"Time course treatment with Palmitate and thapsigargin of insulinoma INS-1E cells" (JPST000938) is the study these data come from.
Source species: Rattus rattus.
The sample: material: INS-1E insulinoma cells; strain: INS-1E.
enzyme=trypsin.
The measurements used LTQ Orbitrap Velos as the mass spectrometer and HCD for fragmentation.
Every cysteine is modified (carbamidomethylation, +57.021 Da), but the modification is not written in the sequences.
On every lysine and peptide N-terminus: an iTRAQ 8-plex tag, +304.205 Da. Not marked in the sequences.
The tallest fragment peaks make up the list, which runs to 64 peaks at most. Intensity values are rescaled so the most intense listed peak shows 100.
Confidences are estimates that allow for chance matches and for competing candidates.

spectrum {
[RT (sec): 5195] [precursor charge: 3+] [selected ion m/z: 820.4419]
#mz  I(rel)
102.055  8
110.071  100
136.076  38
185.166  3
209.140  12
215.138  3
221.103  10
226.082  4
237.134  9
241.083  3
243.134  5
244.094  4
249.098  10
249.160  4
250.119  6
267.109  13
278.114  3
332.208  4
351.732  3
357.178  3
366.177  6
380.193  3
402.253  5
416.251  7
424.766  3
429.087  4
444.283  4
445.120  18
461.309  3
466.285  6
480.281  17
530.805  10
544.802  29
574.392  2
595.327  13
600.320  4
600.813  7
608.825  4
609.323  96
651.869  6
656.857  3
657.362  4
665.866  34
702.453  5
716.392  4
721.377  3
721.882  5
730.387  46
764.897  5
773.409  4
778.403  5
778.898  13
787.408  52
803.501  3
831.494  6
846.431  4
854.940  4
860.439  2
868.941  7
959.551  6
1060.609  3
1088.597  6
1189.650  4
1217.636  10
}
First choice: RLQEQEELENYIEHVLL
Probability correct: 99%
Mods: only the fixed ones | Chemical formula: C102[13C]7H175N28[15N]O35 | Precursor mass error: +1.1 ppm | Bonds covered: 11 of 16 | Measured neutral mass: 2458.304 Da
What each peak is:
mz,ion
461.309,b1
574.392,b2
702.453,b3
351.732,b3++
831.494,b4
416.251,b4++
959.551,b5
480.281,b5++
1088.597,b6
544.802,b6++
1217.636,b7
609.323,b7++
665.866,b8++
730.387,b9++
787.408,b10++
868.941,b11++
600.320,b7-H2O++
600.813,b7-NH3++
656.857,b8-H2O++
721.377,b9-H2O++
721.882,b9-NH3++
778.403,b10-H2O++
778.898,b10-NH3++
803.501,a4
1060.609,a6
1189.650,a7
209.140,internal-HV-CO
215.138,internal-EL-CO
226.082,internal-EN-H2O
237.134,internal-HV
243.134,internal-EL
244.094,internal-EN
249.098,internal-EH-H2O
250.119,internal-NY-CO
267.109,internal-EH
278.114,internal-NY
357.178,internal-LEN
366.177,internal-EHV
380.193,internal-IEH
102.055,immonium E
110.071,immonium H
136.076,immonium Y
657.362,b8-H2O++ isotope